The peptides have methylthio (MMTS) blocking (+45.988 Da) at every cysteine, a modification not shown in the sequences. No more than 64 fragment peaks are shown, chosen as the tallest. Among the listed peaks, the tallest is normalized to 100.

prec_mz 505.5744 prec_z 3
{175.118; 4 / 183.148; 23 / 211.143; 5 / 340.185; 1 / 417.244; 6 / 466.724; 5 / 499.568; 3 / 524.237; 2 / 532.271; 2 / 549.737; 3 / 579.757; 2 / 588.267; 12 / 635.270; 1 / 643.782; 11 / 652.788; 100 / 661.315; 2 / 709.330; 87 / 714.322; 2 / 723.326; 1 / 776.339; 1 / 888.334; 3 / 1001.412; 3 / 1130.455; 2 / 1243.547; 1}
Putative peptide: PIEQDRDEDLER
ID confidence: 0.99
Alternative assignments: nothing close
Mods: none | Formula: C61H99N19O26 | Precursor mass error: +0.3 ppm | Share of listed intensity explained: 95% | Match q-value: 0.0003 | Neutral mass: 1513.701 Da | Termini: one end was not made by the enzyme | Order not shown by the fragments: L10-E11
Peak annotations:
{175.118; 4 = y_1 / 183.148; 23 = a_2 / 211.143; 5 = b_2 / 340.185; 1 = b_3 / 417.244; 6 = y_3 / 466.724; 5 = y_7++ / 499.568; 3 = precursor-H2O+++ / 524.237; 2 = y_8++ / 532.271; 2 = y_4 / 549.737; 3 = b_9++ / 579.757; 2 = y_9-NH3++ / 588.267; 12 = y_9++ / 635.270; 1 = unknown / 643.782; 11 = y_10-H2O++ / 652.788; 100 = y_10++ / 661.315; 2 = y_5 / 709.330; 87 = y_11++ / 714.322; 2 = unknown / 723.326; 1 = unknown / 776.339; 1 = y_6 / 888.334; 3 = unknown / 1001.412; 3 = unknown / 1130.455; 2 = unknown / 1243.547; 1 = unknown}

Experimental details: For digestion, trypsin was used. Spectra were acquired on LTQ Orbitrap Elite.